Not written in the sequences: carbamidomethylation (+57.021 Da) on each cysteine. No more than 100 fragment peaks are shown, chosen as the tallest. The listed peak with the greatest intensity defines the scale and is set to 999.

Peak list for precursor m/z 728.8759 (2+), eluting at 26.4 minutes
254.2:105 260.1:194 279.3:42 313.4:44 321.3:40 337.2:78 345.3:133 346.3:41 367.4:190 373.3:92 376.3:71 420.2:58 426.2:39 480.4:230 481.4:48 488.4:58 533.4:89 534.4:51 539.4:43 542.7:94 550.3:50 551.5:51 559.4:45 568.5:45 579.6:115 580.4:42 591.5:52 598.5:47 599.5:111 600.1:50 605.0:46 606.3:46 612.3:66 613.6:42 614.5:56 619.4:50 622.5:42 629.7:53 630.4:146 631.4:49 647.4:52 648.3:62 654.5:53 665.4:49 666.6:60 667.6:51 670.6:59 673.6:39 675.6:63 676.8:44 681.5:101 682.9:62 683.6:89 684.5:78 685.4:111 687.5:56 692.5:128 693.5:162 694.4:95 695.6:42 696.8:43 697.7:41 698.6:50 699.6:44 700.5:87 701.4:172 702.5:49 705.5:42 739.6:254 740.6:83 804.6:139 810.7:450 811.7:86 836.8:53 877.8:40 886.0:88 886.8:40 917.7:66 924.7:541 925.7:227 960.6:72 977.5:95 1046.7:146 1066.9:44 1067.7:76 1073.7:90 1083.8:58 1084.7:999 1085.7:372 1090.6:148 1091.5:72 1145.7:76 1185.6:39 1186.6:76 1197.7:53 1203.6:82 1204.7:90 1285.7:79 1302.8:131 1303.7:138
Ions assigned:
254.2 → y2
367.4 → y3
480.4 → y4
579.6 → y5
739.6 → y6
810.7 → y7
924.7 → y8
1084.7 → y9
1197.7 → y10
599.5 → y10^2
685.4 → y12^2
260.1 → b3
373.3 → b4
533.4 → b5
647.4 → b6
977.5 → b9
1090.6 → b10
1203.6 → b11
1302.8 → b12
1067.7 → y9-NH3
630.4 → b6-NH3
700.5 → b7-H2O
701.4 → b7-NH3
960.6 → b9-NH3
1185.6 → b11-H2O
1186.6 → b11-NH3
1285.7 → b12-NH3
345.3 → a4
619.4 → a6
481.4 → y4+i
580.4 → y5+i
631.4 → b6-NH3+i
702.5 → b7-NH3+i
740.6 → y6+i
811.7 → y7+i
925.7 → y8+i
1085.7 → y9+i
1091.5 → b10+i
Interpretation: SGDICNACVLLVK[Label:13C(6)15N(2)]
Probability correct: 99%
Next best: -
PTMs: a heavy SILAC label on K13
Elemental formula: C54[13C]6H105N15[15N]2O20S2
Theoretical neutral mass: 1455.7305 Da
Explained intensity: 60%
Cleavages seen: 11 of 12
Protein match: SIN3-HDAC complex-associated factor (Sinhcaf, Q8C8M1)
Species: Mus musculus
Neutral mass: 1455.737 Da
Stretches of unproven order: G2-D3

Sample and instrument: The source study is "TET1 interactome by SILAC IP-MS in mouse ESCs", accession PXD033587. Biological source: Mus musculus. Recorded for this sample: material: embryonic stem cells; silac mix: empty vector IP (light) vs Tet1 FLAG IP (heavy). Proteins were digested with trypsin. The spectra come from LTQ Orbitrap Velos, and fragmentation was by CID. Low-resolution MS/MS; allow 0.5 m/z on fragment masses.